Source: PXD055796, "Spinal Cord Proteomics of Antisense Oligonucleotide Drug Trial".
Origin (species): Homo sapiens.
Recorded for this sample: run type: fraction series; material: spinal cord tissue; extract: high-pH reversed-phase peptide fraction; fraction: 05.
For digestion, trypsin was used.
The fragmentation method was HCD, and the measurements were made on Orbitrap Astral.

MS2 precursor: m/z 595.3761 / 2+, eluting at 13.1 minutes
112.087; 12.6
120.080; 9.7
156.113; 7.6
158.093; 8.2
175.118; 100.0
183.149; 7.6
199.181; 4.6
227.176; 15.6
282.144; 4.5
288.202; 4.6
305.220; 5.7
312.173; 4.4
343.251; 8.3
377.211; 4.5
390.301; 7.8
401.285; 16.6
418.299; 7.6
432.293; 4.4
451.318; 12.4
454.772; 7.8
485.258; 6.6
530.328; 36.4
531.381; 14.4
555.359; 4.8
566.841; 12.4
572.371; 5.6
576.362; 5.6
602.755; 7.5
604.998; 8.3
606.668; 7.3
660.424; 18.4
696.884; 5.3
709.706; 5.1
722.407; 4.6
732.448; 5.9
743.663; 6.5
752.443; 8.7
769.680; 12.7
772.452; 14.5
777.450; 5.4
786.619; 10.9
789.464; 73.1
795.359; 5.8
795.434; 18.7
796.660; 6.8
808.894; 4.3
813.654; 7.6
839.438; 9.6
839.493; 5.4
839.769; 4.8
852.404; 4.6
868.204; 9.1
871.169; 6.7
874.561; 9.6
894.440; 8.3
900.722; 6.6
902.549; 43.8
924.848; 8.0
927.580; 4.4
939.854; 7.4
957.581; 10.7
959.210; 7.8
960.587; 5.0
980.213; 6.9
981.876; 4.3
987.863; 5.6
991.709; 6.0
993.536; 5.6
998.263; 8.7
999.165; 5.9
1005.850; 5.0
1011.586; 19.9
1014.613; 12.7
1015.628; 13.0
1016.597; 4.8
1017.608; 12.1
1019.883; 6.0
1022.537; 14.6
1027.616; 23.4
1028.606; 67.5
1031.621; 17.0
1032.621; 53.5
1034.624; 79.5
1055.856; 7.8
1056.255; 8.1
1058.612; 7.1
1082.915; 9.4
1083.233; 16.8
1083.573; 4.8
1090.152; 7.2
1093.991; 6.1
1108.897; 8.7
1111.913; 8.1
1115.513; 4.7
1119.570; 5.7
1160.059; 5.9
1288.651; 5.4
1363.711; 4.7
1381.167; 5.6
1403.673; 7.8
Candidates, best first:
  [+304.2071]-ILEEIIR | 0.80
  [+304.2071]-LLEELLR | 0.05
  [+304.2071]-LLEELIR | 0.05
  [+304.2071]-ILEELLR | 0.05
The sequence fits with Ile and with Leu.
Observed mass: 1188.738 Da
Annotated peaks for the leading candidate:
y1 175.118
y2 288.202
y3 401.285
y4 530.328
y6 772.452
b1 418.299
b2 531.381
b3 660.424
b4 789.464
b5 902.549
b6 1015.628
y1-NH3 158.093
a1 390.301
internal LEEI 485.258
Imm-R-NH3 112.087